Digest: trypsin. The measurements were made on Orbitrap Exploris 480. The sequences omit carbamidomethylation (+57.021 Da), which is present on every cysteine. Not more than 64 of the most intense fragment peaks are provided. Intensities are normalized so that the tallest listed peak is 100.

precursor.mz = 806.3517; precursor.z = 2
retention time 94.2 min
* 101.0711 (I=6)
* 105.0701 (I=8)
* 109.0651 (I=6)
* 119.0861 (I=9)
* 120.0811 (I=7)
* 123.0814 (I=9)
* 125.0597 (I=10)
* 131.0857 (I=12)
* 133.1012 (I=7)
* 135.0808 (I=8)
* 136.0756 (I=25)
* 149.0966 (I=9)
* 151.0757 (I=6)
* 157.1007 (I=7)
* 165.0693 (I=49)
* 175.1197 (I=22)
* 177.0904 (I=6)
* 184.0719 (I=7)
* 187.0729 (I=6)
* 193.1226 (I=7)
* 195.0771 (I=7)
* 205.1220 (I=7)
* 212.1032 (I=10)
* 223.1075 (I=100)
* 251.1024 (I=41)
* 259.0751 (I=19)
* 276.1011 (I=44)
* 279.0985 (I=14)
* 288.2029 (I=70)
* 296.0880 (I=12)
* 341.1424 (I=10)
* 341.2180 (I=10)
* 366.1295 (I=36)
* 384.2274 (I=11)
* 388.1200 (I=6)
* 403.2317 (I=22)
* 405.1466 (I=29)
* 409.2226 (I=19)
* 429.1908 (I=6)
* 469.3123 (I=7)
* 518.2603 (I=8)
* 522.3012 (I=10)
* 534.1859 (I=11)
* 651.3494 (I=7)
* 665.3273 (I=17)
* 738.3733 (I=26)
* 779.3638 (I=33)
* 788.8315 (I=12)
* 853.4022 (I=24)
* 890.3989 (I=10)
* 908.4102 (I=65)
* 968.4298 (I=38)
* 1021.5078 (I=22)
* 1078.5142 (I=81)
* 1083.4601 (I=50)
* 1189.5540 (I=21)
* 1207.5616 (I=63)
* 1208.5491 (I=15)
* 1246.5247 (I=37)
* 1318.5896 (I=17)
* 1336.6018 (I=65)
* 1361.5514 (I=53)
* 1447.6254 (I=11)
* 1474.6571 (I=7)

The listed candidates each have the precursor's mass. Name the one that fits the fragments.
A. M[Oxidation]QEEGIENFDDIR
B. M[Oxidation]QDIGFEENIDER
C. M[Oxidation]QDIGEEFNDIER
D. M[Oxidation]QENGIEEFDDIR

Selected: A, M[Oxidation]QEEGIENFDDIR.

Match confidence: 0.99
Ions assigned:
101.0711  imm(Q)
120.0811  imm(F)
175.1197  y(1)
187.0729  int. EG
212.1032  b(2)-64
259.0751  b(2)-17
276.1011  b(2)
288.2029  y(2)
388.1200  b(3)-17
403.2317  y(3)
405.1466  b(3)
518.2603  y(4)
534.1859  b(4)
665.3273  y(5)
779.3638  y(6)
890.3989  y(7)-18
908.4102  y(7)
1021.5078  y(8)
1078.5142  y(9)
1189.5540  y(10)-18
1207.5616  y(10)
1318.5896  y(11)-18
1336.6018  y(11)
1447.6254  y(12)-17